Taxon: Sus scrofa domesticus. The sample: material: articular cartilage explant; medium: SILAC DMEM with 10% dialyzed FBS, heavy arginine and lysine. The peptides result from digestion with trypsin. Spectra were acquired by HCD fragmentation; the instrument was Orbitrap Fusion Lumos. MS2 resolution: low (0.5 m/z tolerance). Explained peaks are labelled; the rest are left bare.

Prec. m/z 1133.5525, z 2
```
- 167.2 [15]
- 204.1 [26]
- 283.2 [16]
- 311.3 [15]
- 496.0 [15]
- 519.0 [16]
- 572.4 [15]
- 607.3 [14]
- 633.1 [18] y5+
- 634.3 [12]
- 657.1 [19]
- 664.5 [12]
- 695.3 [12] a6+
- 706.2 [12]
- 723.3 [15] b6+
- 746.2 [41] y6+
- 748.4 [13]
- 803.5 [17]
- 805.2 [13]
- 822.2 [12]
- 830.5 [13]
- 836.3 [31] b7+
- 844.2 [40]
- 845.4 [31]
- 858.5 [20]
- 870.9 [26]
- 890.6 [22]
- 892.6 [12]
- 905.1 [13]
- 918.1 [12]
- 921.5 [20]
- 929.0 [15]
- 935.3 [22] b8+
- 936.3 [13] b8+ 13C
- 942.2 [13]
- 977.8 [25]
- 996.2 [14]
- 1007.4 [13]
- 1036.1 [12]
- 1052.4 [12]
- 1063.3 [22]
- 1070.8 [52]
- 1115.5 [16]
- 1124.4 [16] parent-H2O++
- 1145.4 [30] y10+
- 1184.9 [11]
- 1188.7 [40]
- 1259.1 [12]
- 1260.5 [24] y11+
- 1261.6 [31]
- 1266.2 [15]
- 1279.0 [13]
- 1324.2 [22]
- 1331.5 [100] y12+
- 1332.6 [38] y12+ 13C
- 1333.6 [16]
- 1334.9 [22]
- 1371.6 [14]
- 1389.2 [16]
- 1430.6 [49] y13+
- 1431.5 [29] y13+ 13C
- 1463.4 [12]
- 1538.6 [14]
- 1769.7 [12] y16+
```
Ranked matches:
- FYEGPELVADSNVVLDTTMR(+10.01) - very strong
Calculated monoisotopic mass: 2265.0863 Da
Explained intensity: 34%
Cleavages seen: 8 of 19
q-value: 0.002
Precursor neutral mass: 2265.090 Da
Residues whose order the peaks leave open: F1-G4, P5-E6, S11-V14, D16-R20